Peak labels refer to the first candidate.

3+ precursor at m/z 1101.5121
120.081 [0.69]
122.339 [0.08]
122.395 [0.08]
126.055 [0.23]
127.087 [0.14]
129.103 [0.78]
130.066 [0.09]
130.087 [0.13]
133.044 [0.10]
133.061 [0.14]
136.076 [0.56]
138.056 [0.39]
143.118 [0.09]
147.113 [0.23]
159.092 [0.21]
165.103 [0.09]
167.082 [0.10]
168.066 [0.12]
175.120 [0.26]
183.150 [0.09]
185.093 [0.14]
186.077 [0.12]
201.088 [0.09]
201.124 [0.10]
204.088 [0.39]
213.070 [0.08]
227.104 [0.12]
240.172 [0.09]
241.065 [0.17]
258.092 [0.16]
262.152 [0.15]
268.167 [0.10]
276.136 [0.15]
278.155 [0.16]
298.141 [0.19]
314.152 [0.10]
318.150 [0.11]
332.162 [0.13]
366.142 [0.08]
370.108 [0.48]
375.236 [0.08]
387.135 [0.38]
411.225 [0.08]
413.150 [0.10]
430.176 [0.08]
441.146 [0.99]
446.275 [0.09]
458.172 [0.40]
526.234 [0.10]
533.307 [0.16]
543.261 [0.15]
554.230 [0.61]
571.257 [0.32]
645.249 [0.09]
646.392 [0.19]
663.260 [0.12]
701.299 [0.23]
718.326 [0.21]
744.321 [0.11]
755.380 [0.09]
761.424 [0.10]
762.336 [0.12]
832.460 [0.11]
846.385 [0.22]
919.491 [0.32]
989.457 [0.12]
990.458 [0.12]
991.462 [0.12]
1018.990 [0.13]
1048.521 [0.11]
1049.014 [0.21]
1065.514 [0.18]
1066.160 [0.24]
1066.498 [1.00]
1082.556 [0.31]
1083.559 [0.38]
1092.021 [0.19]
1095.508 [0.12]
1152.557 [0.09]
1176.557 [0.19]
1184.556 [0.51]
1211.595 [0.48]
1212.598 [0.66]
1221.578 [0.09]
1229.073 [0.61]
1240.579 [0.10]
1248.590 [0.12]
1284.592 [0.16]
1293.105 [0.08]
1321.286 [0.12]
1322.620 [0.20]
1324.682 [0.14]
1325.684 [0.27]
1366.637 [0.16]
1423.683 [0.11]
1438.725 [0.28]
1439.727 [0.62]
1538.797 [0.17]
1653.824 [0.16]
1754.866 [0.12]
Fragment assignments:
147.11	y1 +K
278.16	y2 +M
755.38	y6
1229.07	y21 2+
1293.11	y22 2+ +Q
1366.64	y23 2+ +F
258.09	b2 +C(+57.02)P
387.14	b3 +E
458.17	b4 +A
571.26	b5 +L
718.33	b6 +F
846.39	b7 +Q
129.10	y1-H2O
130.09	y1-NH3
1284.59	y22-NH3 2+
133.04	a1
430.18	a4
543.26	a5
1095.51	parent-H2O 3+
298.14	PEA internal
314.15	PSF-H2O internal
332.16	PSF internal
411.23	PEAL internal
120.08	imm(F)
136.08	imm(Y)
ID: C(+57.02)PEALFQPSFLGMESC(+57.02)GIH(+57.02)ETVYNSIMK (confidence 0.20) or C(+57.02)PEALFQPSFLGM(+57.02)ESC(+57.02)GIHETVYNSIMK (confidence 0.10) or C(+57.02)PEALFQPSFLGME(+57.02)SC(+57.02)GIHETVYNSIMK (confidence 0.05)
The peaks do not settle the modification site.

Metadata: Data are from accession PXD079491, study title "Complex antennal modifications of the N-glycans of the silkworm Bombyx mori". Organism: Bombyx mori. Experimental condition: extract: HILIC glycopeptide enrichment, trypsin in-solution digest. Protease for the digest: trypsin. The instrument in this experiment was Q Exactive HF; ions were fragmented by HCD.